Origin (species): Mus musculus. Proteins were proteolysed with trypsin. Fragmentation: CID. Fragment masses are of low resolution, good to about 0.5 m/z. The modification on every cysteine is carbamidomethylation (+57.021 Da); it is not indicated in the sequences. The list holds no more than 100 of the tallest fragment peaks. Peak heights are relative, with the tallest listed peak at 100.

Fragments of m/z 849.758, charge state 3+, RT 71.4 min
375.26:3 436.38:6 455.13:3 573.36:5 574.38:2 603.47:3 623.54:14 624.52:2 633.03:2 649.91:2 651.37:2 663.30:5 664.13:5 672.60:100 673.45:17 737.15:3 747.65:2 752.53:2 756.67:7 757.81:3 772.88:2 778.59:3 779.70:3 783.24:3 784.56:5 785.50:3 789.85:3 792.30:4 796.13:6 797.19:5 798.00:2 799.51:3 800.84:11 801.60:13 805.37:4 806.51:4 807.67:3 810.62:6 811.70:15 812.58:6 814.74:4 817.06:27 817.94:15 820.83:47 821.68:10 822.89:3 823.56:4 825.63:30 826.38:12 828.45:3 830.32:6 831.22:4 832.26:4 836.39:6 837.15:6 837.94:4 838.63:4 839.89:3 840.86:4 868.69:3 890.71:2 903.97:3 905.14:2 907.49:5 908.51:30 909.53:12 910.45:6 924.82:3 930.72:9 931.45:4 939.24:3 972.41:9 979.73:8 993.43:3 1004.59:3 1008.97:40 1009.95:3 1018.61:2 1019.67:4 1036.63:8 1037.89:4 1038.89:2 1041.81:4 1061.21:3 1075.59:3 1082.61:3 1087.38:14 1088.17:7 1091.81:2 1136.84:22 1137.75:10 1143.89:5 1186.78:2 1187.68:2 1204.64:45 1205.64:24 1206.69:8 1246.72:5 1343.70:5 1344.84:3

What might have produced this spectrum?
FQVTSSKEPAEPPLQPAS[Phospho]PTLSR [0.98]

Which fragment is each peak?
573.36 is y5; 908.51 is y8; 1246.72 is y11; 1343.70 is y12; 672.60 is y12++; 1136.84 is y21++; 800.84 is y22+++; 778.59 is b7; 907.49 is b8; 1004.59 is b9; 1075.59 is b10; 1204.64 is b11; 810.62 is y8-H3PO4; 623.54 is y12-H3PO4++; 939.24 is b18-H3PO4++; 811.70 is b15-H2O++ or y7; 820.83 is b15++ or y15++; 1087.38 is y20++ or b20++; 574.38 is y5 13C; 909.53 is y8 13C; 1205.64 is b11 13C; 1344.84 is y12 13C

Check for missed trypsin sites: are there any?
Missed cleavages: 1; C-terminal to K7.

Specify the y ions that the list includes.
y5, y8, y11, y12, y21 and y22.